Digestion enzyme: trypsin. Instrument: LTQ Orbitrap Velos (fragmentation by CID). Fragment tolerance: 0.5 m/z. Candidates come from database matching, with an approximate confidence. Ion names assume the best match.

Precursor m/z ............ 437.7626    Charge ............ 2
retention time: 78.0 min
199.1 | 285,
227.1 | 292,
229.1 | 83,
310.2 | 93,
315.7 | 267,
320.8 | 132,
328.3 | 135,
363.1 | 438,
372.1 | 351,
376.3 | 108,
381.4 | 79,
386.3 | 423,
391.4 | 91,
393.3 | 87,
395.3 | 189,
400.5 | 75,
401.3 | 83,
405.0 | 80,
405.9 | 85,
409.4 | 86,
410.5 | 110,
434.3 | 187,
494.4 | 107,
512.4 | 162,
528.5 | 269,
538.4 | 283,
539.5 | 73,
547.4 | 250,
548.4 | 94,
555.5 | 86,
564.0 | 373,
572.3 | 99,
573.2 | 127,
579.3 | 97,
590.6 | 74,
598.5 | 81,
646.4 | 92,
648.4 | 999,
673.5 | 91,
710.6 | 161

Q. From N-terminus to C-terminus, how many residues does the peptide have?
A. Length: 8 residues.

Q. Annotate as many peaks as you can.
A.
y3 +GMR: 363.1
y4 +A: 434.3
y5 +L: 547.4
y6 +T: 648.4
y7(2+) +L: 381.4
b2 +LL: 227.1
b3 +T: 328.3
b5 +LA: 512.4
b3-H2O: 310.2
b5-H2O: 494.4
a2: 199.1
y5 13C: 548.4

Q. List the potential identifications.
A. LLTLAGMR
How sure: 99%

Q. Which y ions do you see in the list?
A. y3, y4, y5, y6 and y7.